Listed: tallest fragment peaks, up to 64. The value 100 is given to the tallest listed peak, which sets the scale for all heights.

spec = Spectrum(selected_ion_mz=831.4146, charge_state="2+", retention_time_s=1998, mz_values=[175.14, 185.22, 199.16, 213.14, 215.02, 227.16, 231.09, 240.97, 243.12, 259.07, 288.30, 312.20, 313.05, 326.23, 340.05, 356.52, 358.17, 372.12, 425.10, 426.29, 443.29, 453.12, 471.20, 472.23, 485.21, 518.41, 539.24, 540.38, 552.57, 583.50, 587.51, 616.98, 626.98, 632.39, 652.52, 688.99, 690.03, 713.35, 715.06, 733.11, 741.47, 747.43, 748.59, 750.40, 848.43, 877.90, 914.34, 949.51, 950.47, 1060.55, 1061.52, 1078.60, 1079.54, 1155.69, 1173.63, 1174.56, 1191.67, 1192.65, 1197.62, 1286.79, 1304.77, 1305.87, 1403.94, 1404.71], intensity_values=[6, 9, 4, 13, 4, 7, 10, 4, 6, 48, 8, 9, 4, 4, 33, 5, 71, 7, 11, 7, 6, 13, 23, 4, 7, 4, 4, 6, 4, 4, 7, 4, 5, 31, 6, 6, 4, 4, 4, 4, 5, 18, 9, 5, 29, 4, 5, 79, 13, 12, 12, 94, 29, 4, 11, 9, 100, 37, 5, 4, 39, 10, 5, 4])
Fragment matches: y1 (175.14) | y2 (288.30) | y4 (518.41) | y5 (632.39) | y6 (747.43) | y7 (848.43) | y7++ (425.10) | y8 (949.51) | y9 (1078.60) | y10 (1191.67) | y11 (1304.77) | b2 (259.07) | b3 (358.17) | b4 (471.20) | b6 (713.35) | y9-H2O (1060.55) | y9-NH3 (1061.52) | y10-H2O (1173.63) | y11-H2O (1286.79) | b3-H2O (340.05) | a2 (231.09) | a4 (443.29) | b4 isotope (472.23) | y6 isotope (748.59) | y8 isotope (950.47) | y9 isotope (1079.54) | y10 isotope (1192.65) | y11 isotope (1305.87)
Hits: {"EEVILETTDNTELR": 0.99}
Molecular formula: C69H116N18O29; Precursor mass error: -0.5 ppm; Backbone bonds with an ion: 11 of 13; Protein's organism: Ruminiclostridium cellulolyticum

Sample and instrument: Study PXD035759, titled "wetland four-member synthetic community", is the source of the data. Sample details: organism: Ruminiclostridium cellulolyticum + Desulfovibrio vulgaris + Methanospirillum hungatei + Methanosaeta concilii; strain: H10 + Hildenborough + JF-1 + GP6; material: cells (quad-culture cell pellet); medium: modified VM medium with 10 g/L cellulose. Cleavage enzyme: trypsin. The mass spectrometer used was LTQ Orbitrap Elite, with HCD as the fragmentation method. Fragment tolerance: 0.5 m/z.